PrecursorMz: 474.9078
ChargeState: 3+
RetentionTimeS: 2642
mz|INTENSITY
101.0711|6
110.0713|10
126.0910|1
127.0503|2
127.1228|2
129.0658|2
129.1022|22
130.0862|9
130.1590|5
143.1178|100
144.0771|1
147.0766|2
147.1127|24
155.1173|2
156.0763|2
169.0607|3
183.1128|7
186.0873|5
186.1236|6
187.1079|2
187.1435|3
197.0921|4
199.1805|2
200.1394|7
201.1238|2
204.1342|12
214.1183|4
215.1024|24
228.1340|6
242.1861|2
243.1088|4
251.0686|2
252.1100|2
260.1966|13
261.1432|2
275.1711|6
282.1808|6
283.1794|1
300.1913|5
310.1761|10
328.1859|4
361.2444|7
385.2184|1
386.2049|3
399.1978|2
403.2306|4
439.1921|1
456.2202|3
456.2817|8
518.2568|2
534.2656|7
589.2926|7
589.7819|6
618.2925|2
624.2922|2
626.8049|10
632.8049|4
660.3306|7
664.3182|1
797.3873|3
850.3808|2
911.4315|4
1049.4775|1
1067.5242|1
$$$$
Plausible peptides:
1. (cam)-LGQGVNHAADQAGK (0.85)
2. something unlisted (0.15)
Modifications: carbamidomethylation on the N-terminus; Chemical formula: C58H95N21O21; Monoisotopic mass: 1421.7011 Da; Matched intensity: 68%; Cleavages seen: 12 of 13; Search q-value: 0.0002; Taxon: Homo sapiens; Observed mass: 1421.702 Da
Peak assignments:
a1	143.12
y1	147.11
y1-H2O	129.10
y2	204.13
imm. H	110.07
y13 2+	626.80
y1-NH3	130.09
y11 2+	534.27
y6	589.29
y7	660.33
a2	200.14
y2-H2O	186.12
b2	228.13
imm. Q	101.07
y3	275.17
y12-NH3 2+	589.78
internal GQ	186.09
y4	403.23
internal VN	214.12
y9	911.43
internal GQG	243.11
y9 2+	456.22
y4-NH3	386.20
y8	797.39
y8 2+	399.20
y13-NH3 2+	618.29
y2-NH3	187.11
y5	518.26
internal NH	252.11
internal AG	129.07
y11	1067.52
y4-H2O	385.22

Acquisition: Sample origin: Homo sapiens. The study evaluates tape stripping of the stratum corneum as a non-invasive way to profile the skin proteome in actinic keratosis. Tape strips from lesional and normal skin of five patients were analysed by label-free LC-MS/MS, each in two technical replicate injections. Conditions of this sample: material: skin stratum corneum (tape strip); clinical group: actinic keratosis lesion. The sample was digested using trypsin. The mass spectrometer used was Q Exactive, with HCD as the fragmentation method.